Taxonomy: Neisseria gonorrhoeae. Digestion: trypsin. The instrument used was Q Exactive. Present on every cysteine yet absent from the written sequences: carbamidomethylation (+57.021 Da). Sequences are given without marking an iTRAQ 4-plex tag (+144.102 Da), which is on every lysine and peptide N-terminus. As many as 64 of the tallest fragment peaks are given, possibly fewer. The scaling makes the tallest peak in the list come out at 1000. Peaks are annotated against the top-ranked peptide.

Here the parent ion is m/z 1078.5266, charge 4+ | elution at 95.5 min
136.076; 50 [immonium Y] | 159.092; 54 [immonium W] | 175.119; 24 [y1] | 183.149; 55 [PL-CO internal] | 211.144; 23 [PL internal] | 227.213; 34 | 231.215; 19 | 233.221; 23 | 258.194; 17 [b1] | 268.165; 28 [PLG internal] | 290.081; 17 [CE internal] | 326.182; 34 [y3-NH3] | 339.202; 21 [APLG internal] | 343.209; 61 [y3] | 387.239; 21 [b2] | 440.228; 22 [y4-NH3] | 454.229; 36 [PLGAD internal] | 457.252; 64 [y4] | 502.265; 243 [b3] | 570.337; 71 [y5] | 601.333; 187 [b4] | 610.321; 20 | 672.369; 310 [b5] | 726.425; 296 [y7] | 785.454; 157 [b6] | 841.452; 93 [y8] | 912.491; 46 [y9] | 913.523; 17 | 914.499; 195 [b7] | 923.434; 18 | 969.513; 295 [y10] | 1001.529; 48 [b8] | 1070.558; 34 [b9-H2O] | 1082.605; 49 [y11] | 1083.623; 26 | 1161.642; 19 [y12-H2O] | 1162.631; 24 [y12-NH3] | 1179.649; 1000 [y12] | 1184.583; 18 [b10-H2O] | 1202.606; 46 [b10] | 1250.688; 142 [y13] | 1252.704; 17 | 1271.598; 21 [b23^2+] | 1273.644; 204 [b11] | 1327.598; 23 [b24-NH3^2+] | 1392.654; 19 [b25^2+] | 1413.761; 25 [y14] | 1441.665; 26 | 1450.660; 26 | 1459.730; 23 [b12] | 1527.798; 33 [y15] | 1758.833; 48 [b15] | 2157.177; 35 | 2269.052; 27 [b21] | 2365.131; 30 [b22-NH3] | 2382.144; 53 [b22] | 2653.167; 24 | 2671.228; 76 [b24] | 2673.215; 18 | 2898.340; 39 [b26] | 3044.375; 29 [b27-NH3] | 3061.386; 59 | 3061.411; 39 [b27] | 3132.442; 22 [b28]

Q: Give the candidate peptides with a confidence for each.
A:
1) LEDVALESSNAWNNAGTGHSALCELNYAPLGADGVINPAR | 0.99

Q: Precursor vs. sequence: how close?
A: The m/z calculates to 1078.5269, so the error is -0.3 ppm.